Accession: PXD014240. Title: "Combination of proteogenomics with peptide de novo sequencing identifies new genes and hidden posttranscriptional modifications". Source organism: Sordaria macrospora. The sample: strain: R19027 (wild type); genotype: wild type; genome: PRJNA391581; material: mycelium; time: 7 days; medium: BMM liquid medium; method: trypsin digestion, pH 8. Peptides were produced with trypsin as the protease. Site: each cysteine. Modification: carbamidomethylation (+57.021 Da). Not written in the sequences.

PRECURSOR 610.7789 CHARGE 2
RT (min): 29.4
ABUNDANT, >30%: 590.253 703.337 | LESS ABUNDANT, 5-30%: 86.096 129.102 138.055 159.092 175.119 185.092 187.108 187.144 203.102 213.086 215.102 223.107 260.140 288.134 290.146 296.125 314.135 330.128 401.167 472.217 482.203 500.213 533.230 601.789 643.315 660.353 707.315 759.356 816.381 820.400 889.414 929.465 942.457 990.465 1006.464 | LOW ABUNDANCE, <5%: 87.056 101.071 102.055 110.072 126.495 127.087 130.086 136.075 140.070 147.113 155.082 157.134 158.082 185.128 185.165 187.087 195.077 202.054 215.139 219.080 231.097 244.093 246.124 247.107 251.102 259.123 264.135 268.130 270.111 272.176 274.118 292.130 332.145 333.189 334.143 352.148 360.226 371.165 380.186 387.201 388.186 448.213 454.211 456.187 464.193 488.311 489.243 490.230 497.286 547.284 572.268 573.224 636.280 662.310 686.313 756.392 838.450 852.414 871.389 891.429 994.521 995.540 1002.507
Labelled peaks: Imm-L/I = 86.096; Imm-N = 87.056; a1+ = 102.055; Imm-W = 159.092; y1+ = 175.119; a2+ = 203.102; b2-H2O+ = 213.086; b2+ = 231.097; internal-NE = 244.093; internal-TW-CO = 260.140; internal-TW = 288.134; y2+ = 290.146; b3-H2O+ = 314.135; b3+ = 332.145; b4-H2O+ = 500.213; y4+ = 533.230; y5-NH3+ = 573.224; y5+ = 590.253; y6-NH3+ = 686.313; y6+ = 703.337; y7+ = 889.414; y8+ = 990.465
ID: ETTWLGNEDR - confident, 99%
Monoisotopic mass: 1219.5469 Da
Precursor mass error: -3.0 ppm
Cleavages seen: 7 of 9
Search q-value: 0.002
From protein: Catalase-peroxidase (katG, A0A8S8ZXI8)
Location: 185-194
Precursor neutral mass: 1219.543 Da
Order taken from the database: E1-T2, N7-E8